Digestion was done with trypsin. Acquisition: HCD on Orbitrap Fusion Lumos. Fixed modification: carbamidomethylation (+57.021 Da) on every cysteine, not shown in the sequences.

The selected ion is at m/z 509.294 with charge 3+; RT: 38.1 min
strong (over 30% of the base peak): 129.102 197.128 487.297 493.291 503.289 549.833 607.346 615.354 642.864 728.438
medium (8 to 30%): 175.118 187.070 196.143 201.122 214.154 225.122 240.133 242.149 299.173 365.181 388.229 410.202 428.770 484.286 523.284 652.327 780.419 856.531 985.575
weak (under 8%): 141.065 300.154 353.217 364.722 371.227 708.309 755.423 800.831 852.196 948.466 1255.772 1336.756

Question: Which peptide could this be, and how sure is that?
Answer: {"QLADIEKLQVNVR": "99%"}

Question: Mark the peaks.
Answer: [(175.118, "y1"), (187.070, "int(AD)"), (214.154, "a2"), (225.122, "b2-NH3"), (242.149, "b2"), (300.154, "int(LAD)"), (353.217, "int(IEK-H2O)"), (364.722, "y6^2"), (371.227, "int(IEK)"), (388.229, "y3"), (410.202, "b4-H2O"), (428.770, "y7^2"), (484.286, "y8-H2O^2"), (487.297, "y4"), (493.291, "y8^2"), (503.289, "parent-H2O^3"), (523.284, "b5-H2O"), (549.833, "y9^2"), (607.346, "y10^2"), (615.354, "y5"), (642.864, "y11^2"), (652.327, "b6-H2O"), (728.438, "y6"), (780.419, "b7-H2O"), (856.531, "y7"), (985.575, "y8")]

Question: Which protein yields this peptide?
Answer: 35 kDa protein (MSMEG_2695, A0QVU2), residues 65 to 77.

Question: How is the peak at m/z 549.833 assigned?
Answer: For m/z 549.833, the assignment is y9^2: the last 9 residues (IEKLQVNVR), charge 2+.

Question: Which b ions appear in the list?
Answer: b2.

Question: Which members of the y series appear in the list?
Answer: y1, y3, y4, y5, y6, y7, y8, y9, y10 and y11.